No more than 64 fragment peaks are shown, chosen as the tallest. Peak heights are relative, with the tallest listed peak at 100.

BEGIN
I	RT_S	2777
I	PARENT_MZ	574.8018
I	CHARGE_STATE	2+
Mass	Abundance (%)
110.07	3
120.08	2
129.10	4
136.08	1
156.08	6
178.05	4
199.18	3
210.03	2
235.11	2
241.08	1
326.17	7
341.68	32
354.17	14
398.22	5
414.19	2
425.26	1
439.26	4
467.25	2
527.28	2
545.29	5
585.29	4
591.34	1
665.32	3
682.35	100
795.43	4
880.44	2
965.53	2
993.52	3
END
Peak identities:
- 156.08: y1 +H
- 425.26: y3 +RI
- 585.29: y4 +C[Carbamidomethyl]
- 682.35: y5 +P
- 341.68: y5(2+)
- 795.43: y6 +I
- 398.22: y6(2+)
- 241.08: b2 +[Gln->pyro-Glu]-QE
- 354.17: b3 +I
- 467.25: b4 +I
- 880.44: b7 +PC[Carbamidomethyl]R
- 993.52: b8 +I
- 665.32: y5-NH3
- 326.17: a3
- 439.26: a4
- 965.53: a8
- 414.19: internal PC[Carbamidomethyl]R
- 527.28: internal IPC[Carbamidomethyl]R
- 110.07: immonium H
Suggested sequence: [Gln->pyro-Glu]-QEIIPC[Carbamidomethyl]RIH
Certainty: 0.99
Not ruled out: none close
Modifications: cyclisation to pyroglutamate on the N-terminus and carbamidomethylation on C6
Chemical formula: C50H81N15O14S
Calculated mass: 1147.5808 Da
Precursor error: +7.2 ppm
Bond coverage: 7 of 8
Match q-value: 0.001
Protein: Retinoic acid receptor responder protein 1 (RARRES1, P49788)
Residues: 245-253
Taxon: Homo sapiens

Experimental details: Species: Homo sapiens. Sample details: genotype: wild type. The experiment did not involve protease digestion of the sample. Spectra from Orbitrap Exploris 480.